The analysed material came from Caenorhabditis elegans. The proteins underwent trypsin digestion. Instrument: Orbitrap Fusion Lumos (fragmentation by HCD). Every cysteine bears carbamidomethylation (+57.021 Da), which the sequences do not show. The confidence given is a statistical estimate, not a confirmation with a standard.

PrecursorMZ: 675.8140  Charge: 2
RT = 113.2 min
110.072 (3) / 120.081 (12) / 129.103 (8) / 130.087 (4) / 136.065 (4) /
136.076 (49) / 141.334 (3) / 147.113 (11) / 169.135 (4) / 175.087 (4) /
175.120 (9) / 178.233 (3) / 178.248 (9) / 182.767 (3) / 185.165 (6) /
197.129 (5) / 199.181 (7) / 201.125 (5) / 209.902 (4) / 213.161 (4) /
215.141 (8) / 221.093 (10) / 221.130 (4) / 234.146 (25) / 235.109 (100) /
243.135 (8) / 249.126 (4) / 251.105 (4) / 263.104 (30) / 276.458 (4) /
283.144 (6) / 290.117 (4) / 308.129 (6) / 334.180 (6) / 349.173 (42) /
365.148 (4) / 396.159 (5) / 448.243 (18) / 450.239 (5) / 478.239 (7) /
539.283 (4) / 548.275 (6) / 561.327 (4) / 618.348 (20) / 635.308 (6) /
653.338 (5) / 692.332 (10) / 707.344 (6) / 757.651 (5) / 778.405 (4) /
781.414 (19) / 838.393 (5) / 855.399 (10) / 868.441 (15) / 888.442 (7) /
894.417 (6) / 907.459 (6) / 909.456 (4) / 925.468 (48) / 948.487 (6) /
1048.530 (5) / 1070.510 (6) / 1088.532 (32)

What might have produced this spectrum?
DFYGSYGLVN(deam)SK
Match confidence: almost certain
Alternative assignments: none found

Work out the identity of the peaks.
120.081 immonium F
129.103 y1-H2O
130.087 y1-NH3
136.076 immonium Y
147.113 y1
185.165 internal-LV-CO
213.161 internal-LV
221.093 internal-YG
234.146 y2
235.109 a2
251.105 internal-SY
263.104 b2
334.180 internal-YGL
349.173 y3
365.148 internal-GSYG
448.243 y4
561.327 y5
618.348 y6
781.414 y7
868.441 y8
907.459 y9-H2O
925.468 y9
1088.532 y10

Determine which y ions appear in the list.
y1, y2, y3, y4, y5, y6, y7, y8, y9 and y10.

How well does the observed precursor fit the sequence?
We calculate m/z 675.8143, so the error is -0.4 ppm.